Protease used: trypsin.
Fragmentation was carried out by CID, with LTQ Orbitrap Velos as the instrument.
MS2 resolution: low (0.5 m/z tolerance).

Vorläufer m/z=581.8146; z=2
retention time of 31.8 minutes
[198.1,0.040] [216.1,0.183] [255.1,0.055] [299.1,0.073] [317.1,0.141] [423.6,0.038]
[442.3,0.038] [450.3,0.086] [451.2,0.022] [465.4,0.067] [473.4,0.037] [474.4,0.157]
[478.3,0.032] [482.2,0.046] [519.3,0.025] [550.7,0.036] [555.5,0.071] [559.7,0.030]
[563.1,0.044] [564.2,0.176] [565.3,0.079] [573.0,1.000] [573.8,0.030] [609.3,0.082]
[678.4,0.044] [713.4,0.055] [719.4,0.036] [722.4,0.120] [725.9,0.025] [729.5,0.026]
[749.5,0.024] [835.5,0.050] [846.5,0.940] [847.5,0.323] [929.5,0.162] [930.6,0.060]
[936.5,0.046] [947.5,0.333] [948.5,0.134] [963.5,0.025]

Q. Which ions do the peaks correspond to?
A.
* 450.3 = y4
* 678.4 = y6 +LD
* 749.5 = y7 +A
* 846.5 = y8 +P
* 947.5 = y9 +T
* 474.4 = y9++
* 216.1 = b2 +SK
* 317.1 = b3 +T
* 713.4 = b7
* 929.5 = y9-H2O
* 198.1 = b2-H2O
* 299.1 = b3-H2O
* 573.0 = precursor-H2O++
* 451.2 = y4 iso1
* 847.5 = y8 iso1
* 948.5 = y9 iso1

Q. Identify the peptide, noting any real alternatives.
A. SKTPALDAFGR (prob. 0.99)

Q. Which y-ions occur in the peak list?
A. y4, y6, y7, y8 and y9.

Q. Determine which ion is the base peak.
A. The m/z 573.0 peak is precursor-H2O++, meaning the whole peptide after loss of water.

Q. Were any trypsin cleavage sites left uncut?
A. 1, located after K2.